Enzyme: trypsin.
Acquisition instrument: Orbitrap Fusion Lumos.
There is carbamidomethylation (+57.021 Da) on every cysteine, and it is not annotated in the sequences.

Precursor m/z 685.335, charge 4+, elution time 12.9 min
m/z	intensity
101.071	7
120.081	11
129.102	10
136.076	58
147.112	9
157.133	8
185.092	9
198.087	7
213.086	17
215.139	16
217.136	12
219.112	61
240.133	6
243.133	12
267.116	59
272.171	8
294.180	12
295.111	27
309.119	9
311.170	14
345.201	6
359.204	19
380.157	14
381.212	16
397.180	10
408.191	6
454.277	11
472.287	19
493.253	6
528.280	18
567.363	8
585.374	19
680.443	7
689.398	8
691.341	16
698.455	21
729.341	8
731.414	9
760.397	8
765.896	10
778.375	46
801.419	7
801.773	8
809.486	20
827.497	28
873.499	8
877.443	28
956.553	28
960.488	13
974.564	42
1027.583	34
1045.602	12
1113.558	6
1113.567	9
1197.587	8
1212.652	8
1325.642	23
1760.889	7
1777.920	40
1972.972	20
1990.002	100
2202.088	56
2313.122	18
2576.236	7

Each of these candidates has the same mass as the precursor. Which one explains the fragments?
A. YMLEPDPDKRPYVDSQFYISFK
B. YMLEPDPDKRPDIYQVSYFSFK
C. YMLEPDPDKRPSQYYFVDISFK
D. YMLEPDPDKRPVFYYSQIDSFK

Select B (YMLEPDPDKRPDIYQVSYFSFK).

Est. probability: 0.99
Ion assignments:
* 101.071 = imm. Q
* 120.081 = imm. F
* 129.102 = y1-H2O
* 136.076 = imm. Y
* 147.112 = y1
* 185.092 = int. PD-CO
* 213.086 = int. PD
* 215.139 = int. LE-CO
* 243.133 = int. LE
* 267.116 = a2
* 294.180 = y2
* 295.111 = b2
* 381.212 = y3
* 408.191 = b3
* 528.280 = y4
* 691.341 = y5
* 729.341 = b12^2+
* 778.375 = y6
* 877.443 = y7
* 1760.889 = y14-NH3
* 1777.920 = y14
* 1972.972 = y16-NH3
* 1990.002 = y16
* 2202.088 = y18
* 2313.122 = y19-H2O